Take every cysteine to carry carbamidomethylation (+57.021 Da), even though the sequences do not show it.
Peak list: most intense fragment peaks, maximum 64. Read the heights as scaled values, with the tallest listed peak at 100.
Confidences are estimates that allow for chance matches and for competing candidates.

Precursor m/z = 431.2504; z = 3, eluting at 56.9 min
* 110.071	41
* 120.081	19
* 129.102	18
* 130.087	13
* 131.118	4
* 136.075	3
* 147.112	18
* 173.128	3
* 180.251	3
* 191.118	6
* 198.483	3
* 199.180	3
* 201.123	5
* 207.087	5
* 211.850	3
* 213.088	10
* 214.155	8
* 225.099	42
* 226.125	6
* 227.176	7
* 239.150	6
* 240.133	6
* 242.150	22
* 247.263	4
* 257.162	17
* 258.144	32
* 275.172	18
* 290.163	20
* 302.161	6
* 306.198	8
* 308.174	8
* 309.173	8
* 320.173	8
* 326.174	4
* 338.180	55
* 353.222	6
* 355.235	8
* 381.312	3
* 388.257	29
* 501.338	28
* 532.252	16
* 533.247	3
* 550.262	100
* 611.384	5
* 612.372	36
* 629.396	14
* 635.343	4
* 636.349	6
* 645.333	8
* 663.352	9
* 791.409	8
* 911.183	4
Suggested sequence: HSLPDIQLLQK (prob. 0.99)
Molecular formula: C58H98N16O17; Theoretical neutral mass: 1290.7296 Da; Share of listed intensity explained: 80%; Cleavages seen: 8 of 10; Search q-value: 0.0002; From protein: Multimerin-1 (MMRN1, Q13201); Neutral mass: 1290.729 Da
Explained peaks: b5 (550.262); b3 (338.180); b2 (225.099); Imm-H (110.071); y5-NH3 (612.372); y2-NH3 (258.144); y3 (388.257); y4 (501.338); internal IQ (242.150); y1 (147.112); y1-H2O (129.102); y2 (275.172); y2-H2O (257.162); b5-H2O (532.252); y5 (629.396); y1-NH3 (130.087); internal PD (213.088); b6 (663.352); internal IQL (355.235); b3-H2O (320.173); b7 (791.409); b6-H2O (645.333); internal IQ-CO (214.155); internal LL (227.176); internal SL (201.123); b2-H2O (207.087); internal LPD (326.174); internal SL-CO (173.128); internal LL-CO (199.180)

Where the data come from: Derived from Homo sapiens. Sample details: material: hemodialysis membrane eluate; clinical group: end stage renal disease; treatment: hemodialysis; extract: chaotropic buffer elution; time: day 9; method: Orbitrap Exploris 480 with FAIMS. The sample was digested using trypsin. Spectra were acquired by HCD fragmentation.